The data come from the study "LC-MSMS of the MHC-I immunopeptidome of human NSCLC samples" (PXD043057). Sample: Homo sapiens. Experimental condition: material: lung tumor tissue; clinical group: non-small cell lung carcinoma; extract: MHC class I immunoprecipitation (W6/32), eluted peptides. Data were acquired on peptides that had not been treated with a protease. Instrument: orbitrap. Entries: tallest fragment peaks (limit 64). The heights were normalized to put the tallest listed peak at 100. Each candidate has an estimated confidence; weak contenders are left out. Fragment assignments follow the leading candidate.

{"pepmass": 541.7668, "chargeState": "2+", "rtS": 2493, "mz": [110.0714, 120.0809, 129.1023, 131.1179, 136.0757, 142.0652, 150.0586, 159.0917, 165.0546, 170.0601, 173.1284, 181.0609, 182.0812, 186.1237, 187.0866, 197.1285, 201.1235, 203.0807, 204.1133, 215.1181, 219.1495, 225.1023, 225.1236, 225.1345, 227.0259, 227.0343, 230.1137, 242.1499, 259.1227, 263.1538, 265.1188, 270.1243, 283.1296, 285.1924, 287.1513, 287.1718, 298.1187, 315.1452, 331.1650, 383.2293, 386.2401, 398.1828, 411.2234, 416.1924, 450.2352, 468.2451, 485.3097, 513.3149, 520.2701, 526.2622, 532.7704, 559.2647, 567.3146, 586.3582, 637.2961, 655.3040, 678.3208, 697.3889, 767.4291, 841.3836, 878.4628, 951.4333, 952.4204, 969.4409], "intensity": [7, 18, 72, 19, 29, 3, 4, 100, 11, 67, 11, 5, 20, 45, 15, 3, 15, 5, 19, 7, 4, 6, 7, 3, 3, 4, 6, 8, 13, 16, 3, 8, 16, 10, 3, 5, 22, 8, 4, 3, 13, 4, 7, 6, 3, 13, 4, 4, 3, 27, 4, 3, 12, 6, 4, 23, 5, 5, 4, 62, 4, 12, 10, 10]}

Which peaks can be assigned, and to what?
182.0812 is y1 +Y, 283.1296 is y2 +T, 526.2622 is y4 +SR, 655.3040 is y5 +E, 841.3836 is y6 +W, 969.4409 is y7 +Q, 242.1499 is b2 +IQ, 265.1188 is y2-18, 637.2961 is y5-18, 951.4333 is y7-18, 952.4204 is y7-17, 225.1236 is b2-17, 559.2647 is int WESR, 136.0757 is immonium Y, 159.0917 is immonium W

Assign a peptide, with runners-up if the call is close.
IQWESRTY (confidence 99%)
Likely also present: WQTVVGKTY (2+), giving 315.1452 is b2, 411.2234 is y3, 416.1924 is b3, 468.2451 is y4, 567.3146 is y5, 767.4291 is y7